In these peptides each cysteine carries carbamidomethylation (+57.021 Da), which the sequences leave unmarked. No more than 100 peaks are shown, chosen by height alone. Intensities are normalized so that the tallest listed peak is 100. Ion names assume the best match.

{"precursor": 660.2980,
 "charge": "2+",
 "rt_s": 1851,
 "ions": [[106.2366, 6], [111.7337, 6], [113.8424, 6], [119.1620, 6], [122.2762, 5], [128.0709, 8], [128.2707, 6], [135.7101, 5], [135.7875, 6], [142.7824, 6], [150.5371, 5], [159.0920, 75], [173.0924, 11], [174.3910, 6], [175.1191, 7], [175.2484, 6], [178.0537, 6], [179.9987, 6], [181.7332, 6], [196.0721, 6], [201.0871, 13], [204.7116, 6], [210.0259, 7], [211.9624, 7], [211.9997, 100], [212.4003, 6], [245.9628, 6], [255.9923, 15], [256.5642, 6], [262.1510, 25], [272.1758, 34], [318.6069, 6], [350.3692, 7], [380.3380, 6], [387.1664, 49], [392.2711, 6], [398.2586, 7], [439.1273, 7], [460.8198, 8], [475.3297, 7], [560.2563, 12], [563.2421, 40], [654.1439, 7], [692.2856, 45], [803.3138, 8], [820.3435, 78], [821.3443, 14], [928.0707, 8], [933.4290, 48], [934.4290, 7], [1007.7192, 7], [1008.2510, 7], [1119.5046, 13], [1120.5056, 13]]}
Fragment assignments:
  175.12 y(1) +R
  262.15 y(2) +S
  563.24 y(5) +GED
  692.29 y(6) +E
  820.34 y(7) +Q
  933.43 y(8) +I
  1119.50 y(9) +W
  560.26 y(9)++
  201.09 b(2) +AE
  387.17 b(3) +W
  803.31 y(7)-NH3
  173.09 a(2)
  159.09 immonium W
  821.34 y(7) isotope
  934.43 y(8) isotope
  1120.51 y(9) isotope
Top hit: AEWIQEGEDSR (high)
Modifications: none | Theoretical neutral mass: 1318.5790 Da | Error: +1.9 ppm | Intensity explained: 55% | Backbone bonds with an ion: 7 of 10 | Protein match: Zinc finger protein 875 (ZNF875, P10072) | Position in protein: 171-181 | Organism: Homo sapiens | Neutral mass: 1318.581 Da | Order not fixed by the main ion series: A1-E2, G7-D9

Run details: Biological source: Homo sapiens. Sample conditions: strain: U2OS; material: cells; method: Q Exactive HF; fraction: F0. Enzyme: trypsin. Precursors were fragmented using HCD.